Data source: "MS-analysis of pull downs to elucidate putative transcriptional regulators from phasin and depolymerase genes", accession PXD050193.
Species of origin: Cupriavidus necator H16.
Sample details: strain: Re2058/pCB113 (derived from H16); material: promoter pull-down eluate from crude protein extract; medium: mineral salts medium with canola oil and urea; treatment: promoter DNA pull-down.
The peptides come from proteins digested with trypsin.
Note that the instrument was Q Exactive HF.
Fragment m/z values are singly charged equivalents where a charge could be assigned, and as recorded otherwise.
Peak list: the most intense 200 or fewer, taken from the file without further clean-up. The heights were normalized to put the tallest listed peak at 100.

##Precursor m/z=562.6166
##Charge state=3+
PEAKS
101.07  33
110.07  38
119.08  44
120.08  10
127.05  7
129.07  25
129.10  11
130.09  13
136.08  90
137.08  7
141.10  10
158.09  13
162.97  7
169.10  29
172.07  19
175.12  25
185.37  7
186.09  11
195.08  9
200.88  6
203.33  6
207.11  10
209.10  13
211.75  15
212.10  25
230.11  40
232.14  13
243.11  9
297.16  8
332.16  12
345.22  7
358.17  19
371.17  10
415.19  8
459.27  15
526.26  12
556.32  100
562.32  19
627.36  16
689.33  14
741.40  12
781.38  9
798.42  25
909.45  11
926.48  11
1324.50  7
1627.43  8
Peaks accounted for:
- 175.12: y1
- 232.14: y2
- 345.22: y3
- 459.27: y4
- 556.32: y5
- 627.36: y6
- 741.40: y7
- 798.42: y8
- 926.48: y10
- 230.11: b2
- 358.17: b3
- 526.26: b5
- 689.33: b6
- 158.09: y1-NH3
- 781.38: y8-NH3
- 909.45: y10-NH3
- 212.10: b2-H2O
- 129.07: int. AG
- 141.10: int. PA-CO
- 169.10: int. PA
- 172.07: int. GN
- 186.09: int. NA
- 243.11: int. AGN
- 297.16: int. QPA
- 332.16: int. PAY
- 101.07: Imm-Q
- 136.08: Imm-Y
- 137.08: Imm-Y iso1
Candidates:
  TQQPAYAGAGNAPNLGR (confidence 0.99)
Modified residues: none | Molecular formula: C71H112N24O24 | Calculated monoisotopic mass: 1684.8281 Da | Share of listed intensity explained: 72% | Backbone bonds with an ion: 13 of 16 | Protein's organism: Cupriavidus necator | Order taken from the database: T1-Q2, P4-A5, G8-A9